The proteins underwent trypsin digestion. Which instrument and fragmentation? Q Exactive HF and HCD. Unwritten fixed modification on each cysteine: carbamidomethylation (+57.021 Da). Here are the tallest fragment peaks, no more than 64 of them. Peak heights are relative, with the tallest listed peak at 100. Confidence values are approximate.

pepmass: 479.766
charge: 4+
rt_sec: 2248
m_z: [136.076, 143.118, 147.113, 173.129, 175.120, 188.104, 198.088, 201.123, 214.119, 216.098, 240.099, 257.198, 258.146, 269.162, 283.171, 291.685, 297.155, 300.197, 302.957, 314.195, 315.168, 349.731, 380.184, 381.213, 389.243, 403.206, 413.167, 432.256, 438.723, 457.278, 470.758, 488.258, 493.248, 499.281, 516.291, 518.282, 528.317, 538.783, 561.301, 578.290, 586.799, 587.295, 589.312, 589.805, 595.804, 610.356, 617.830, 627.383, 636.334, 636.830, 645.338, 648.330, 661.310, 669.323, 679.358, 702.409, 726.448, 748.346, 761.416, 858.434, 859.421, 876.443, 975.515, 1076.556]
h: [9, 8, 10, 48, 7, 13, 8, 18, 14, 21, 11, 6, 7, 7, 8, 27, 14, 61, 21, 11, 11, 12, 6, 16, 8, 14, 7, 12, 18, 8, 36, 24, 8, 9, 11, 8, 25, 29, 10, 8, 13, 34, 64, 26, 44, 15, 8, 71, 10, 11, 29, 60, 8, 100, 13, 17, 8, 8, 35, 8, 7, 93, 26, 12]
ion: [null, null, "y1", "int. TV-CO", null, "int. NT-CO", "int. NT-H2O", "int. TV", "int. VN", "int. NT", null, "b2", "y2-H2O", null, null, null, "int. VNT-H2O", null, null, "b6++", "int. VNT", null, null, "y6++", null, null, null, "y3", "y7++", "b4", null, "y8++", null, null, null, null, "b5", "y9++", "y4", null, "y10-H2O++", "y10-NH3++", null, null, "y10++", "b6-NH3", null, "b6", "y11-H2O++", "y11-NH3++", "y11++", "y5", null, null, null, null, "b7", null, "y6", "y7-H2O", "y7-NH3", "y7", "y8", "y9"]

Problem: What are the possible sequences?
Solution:
  KKAEAVVNTVDISEREK - high, 99%

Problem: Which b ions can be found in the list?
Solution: b2, b4, b5, b6 and b7.